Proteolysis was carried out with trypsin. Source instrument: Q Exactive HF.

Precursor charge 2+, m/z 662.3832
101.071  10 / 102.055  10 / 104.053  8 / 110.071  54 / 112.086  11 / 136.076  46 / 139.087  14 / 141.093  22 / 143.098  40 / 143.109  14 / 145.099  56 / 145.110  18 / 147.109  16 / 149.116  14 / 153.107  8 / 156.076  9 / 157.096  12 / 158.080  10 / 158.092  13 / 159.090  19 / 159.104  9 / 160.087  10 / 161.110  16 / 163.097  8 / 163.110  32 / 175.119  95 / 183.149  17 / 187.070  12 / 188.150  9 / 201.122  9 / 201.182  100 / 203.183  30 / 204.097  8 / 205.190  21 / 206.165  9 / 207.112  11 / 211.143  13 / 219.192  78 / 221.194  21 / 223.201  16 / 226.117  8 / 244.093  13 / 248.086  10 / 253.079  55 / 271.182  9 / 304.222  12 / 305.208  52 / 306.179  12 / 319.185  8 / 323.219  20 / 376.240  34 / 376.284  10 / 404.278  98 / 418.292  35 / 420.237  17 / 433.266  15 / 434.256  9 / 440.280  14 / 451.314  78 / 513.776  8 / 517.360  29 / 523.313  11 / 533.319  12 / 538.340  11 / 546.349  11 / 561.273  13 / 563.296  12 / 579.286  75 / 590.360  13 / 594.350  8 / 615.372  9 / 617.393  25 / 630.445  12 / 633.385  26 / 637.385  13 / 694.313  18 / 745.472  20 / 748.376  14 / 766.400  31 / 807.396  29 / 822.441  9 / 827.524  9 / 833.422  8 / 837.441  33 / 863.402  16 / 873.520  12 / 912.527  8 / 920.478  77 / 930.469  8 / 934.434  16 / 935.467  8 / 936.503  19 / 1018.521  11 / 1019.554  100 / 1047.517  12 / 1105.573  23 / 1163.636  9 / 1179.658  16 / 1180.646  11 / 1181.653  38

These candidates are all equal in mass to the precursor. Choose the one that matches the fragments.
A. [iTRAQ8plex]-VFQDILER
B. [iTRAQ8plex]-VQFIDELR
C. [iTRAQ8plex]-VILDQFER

[iTRAQ8plex]-VILDQFER, listed as C. Matched b and y ions by option: 3 for A, 3 for B and 10 for C.

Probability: 99%
Fragment annotation: 404.278 is b_1; 175.119 is y_1; 920.478 is y_7; 579.286 is y_4; 305.208 is tag ion; 517.360 is b_2; 807.396 is y_6; 745.472 is b_4; 694.313 is y_5; 158.092 is y_1-NH3; 561.273 is y_4-H2O; 873.520 is b_5; 630.445 is b_3; 112.086 is imm(R-NH3); 376.284 is a_1; 101.071 is imm(Q); 102.055 is imm(E)